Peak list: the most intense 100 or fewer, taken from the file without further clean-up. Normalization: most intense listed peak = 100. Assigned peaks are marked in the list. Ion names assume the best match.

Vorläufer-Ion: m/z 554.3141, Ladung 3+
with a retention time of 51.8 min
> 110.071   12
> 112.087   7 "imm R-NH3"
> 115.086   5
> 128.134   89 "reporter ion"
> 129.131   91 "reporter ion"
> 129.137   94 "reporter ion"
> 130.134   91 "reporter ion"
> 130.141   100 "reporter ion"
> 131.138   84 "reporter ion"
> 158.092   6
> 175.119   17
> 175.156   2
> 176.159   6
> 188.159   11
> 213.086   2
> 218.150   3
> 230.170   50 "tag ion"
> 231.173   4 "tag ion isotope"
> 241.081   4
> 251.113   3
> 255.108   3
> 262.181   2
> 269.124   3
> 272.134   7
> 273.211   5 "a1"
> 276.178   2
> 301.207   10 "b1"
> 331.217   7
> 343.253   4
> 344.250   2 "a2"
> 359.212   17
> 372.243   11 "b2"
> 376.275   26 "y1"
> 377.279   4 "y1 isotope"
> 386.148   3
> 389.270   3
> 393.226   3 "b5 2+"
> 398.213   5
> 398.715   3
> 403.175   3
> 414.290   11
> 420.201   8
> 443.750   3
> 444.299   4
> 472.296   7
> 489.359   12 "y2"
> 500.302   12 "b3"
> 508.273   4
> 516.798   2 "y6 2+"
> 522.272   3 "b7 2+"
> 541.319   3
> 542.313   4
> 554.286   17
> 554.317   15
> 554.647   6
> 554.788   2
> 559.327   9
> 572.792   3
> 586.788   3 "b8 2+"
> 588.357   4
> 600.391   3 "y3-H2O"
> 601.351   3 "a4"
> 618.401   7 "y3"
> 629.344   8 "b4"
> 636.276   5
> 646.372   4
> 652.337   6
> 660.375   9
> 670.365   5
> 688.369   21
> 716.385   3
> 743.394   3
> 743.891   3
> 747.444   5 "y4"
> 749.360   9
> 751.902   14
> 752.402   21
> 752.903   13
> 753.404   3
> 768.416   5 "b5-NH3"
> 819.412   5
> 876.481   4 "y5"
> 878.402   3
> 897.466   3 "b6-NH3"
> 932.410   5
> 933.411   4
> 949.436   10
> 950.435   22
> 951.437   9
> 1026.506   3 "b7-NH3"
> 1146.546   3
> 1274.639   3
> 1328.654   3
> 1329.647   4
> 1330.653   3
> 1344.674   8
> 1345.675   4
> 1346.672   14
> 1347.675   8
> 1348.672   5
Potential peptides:
1. [TMT6plex]-AAQEREEELK[TMT6plex], probability 0.99
Theoretical neutral mass: 1659.9197 Da
Precursor mass error: +0.4 ppm
Bonds covered: 9 of 9
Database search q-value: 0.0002
Protein match: PALM2-AKAP2 fusion protein (PALM2AKAP2, Q9Y2D5)
Protein positions: 959-968
Protein's organism: Homo sapiens
Precursor neutral mass: 1659.920 Da
Residues whose order the peaks leave open: none

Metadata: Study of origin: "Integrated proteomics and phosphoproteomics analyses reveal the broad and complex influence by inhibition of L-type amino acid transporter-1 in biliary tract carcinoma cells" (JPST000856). Species sampled: Homo sapiens. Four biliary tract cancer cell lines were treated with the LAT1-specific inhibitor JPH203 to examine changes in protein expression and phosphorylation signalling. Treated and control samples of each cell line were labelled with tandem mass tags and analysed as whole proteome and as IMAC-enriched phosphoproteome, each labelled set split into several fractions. For digestion, trypsin was used. Data were collected on Q Exactive.